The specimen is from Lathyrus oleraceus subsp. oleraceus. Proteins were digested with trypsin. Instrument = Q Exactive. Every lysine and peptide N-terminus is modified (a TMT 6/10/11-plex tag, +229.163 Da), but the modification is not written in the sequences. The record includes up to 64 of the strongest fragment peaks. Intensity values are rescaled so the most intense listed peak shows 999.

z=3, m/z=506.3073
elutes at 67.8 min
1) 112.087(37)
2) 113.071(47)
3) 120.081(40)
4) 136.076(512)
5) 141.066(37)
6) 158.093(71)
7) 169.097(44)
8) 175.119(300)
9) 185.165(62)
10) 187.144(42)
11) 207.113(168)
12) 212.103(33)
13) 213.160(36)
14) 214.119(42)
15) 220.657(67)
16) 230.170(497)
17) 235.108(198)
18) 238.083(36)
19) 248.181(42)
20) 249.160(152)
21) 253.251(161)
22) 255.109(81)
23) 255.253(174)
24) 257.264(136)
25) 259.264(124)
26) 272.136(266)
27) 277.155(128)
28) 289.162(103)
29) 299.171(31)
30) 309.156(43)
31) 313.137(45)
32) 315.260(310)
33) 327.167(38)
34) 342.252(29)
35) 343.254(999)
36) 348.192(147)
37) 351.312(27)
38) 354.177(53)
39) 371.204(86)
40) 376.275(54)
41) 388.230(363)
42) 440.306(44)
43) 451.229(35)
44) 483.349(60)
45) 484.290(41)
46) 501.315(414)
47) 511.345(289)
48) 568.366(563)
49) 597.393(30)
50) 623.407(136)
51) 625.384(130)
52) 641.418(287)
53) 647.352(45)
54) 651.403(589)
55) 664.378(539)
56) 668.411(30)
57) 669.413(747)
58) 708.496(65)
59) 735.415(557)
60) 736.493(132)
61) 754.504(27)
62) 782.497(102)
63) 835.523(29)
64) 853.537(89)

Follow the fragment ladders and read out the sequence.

Precursor: m/z 506.3073; charge: 3+; neutral mass: 1515.900 Da.

y ladder, starting at 19.018 for water plus a proton, read from the C-terminus:
y1 175.119: +156.101 = R
y2 289.162: +114.043 = N
y3 388.230: +99.068 = V
y4 501.315: +113.085 = L/I
y5 664.378: +163.063 = Y
y6 735.415: +71.037 = A
How far from the last y ion to MH+? 781.49 = an unresolved gap

Beginning at a proton (1.007), read the b ions from the N-terminus:
b1 343.254: +342.247 = L/I with the terminal +229.16
b2 440.306: +97.052 = P
b3 511.345: +71.039 = A
b4 568.366: +57.021 = G
b5 669.413: +101.047 = T
b6 782.497: +113.084 = L/I
b7 853.537: +71.040 = A

LPAGTIAYLVNR matches; calculated mass 1515.898 Da. Note that the steps do not separate L from I.

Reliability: very high, 99%
What each peak is:
- 343.254: b1
- 669.413: b5
- 651.403: b5-H2O
- 568.366: b4
- 735.415: y6
- 664.378: y5
- 136.076: imm(Y)
- 230.170: intact tag
- 501.315: y4
- 388.230: y3
- 315.260: a1
- 175.119: y1
- 511.345: b3
- 641.418: a5
- 272.136: y2-NH3
- 235.108: internal AY
- 207.113: internal AY-CO
- 249.160: internal YL-CO
- 348.192: internal IAY
- 277.155: internal YL
- 289.162: y2
- 782.497: b6
- 853.537: b7
- 371.204: y3-NH3
- 158.093: y1-NH3
- 185.165: internal LV-CO
- 483.349: a3
- 647.352: y5-NH3
- 169.097: internal PA
- 440.306: b2
- 214.119: internal VN
- 484.290: y4-NH3
- 327.167: internal PAGT
- 112.087: imm(R-NH3)
- 213.160: internal LV
- 835.523: b7-H2O
- 754.504: a6